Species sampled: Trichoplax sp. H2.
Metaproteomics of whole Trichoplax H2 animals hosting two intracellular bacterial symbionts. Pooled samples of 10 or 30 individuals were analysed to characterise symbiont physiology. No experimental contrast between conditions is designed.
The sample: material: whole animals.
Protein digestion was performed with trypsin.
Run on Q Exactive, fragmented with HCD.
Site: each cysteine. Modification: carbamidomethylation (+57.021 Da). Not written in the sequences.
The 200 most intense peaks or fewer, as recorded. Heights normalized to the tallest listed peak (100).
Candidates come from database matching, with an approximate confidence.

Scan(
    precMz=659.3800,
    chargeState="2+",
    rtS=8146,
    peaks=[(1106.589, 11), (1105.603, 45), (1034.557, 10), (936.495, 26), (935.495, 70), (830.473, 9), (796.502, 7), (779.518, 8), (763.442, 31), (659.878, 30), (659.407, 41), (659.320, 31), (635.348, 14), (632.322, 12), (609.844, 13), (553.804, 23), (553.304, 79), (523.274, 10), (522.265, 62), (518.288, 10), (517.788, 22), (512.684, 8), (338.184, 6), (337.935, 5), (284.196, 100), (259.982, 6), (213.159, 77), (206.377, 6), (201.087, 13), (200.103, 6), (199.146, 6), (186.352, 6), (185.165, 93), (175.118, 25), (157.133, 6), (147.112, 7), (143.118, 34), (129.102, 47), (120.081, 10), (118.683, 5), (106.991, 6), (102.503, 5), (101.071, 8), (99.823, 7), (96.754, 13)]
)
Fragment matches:
y1	175.118
a2	185.165
b2	213.159
b3	284.196
y2	338.184
y9^2	517.788
y9^2 M+1	518.288
y4	522.265
y10^2	553.304
y10^2 M+1	553.804
y11^2	609.844
y5	635.348
y6	763.442
b8	796.502
y8	935.495
y8 M+1	936.495
y9	1034.557
y10	1105.603
Candidate: VIAVGDKIPSYR
Estimated confidence: near certain, 99%
Modified residues: none
Theoretical neutral mass: 1316.7452 Da
Matched intensity: 67%
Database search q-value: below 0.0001
Observed mass: 1316.745 Da